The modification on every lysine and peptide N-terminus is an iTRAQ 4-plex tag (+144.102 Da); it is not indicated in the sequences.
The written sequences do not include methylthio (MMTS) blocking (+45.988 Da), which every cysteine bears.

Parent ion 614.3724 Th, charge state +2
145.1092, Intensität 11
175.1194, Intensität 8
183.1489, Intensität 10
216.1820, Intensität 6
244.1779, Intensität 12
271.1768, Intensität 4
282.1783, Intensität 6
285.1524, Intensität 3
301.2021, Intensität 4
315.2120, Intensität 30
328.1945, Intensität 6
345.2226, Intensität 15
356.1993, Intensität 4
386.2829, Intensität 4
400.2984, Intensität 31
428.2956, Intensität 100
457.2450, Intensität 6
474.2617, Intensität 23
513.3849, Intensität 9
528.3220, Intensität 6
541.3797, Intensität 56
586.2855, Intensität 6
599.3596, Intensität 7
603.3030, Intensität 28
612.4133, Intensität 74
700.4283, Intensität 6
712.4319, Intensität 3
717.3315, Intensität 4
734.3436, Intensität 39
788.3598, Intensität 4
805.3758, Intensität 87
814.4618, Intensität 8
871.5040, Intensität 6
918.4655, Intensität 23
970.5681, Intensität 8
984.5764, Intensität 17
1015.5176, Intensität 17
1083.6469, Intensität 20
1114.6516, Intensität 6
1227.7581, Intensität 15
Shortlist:
1. VGINAILRDI: 0.90
Mods: only the fixed ones | Molecular formula: C52[13C]3H98N15[15N]O15 | Precursor error: -13.5 ppm | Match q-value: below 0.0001 | Taxon: Acidithiobacillus ferrooxidans
Explained peaks:
* 700.4283 = y6
* 814.4618 = y7
* 984.5764 = y9
* 244.1779 = b1
* 301.2021 = b2
* 528.3220 = b4
* 599.3596 = b5
* 216.1820 = a1
* 386.2829 = a3
* 145.1092 = whole tag

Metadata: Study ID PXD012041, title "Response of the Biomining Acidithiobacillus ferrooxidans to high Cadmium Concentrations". The sample material stems from Acidithiobacillus ferrooxidans ATCC 53993. Sample conditions: strain: ATCC 53993; material: cells; itraq mix: control (114), adapted to 100 mM CdSO4 (115), 60 min shock in 75 mM CdSO4 (116). Protease: trypsin. What were the spectra measured on? TripleTOF 5600.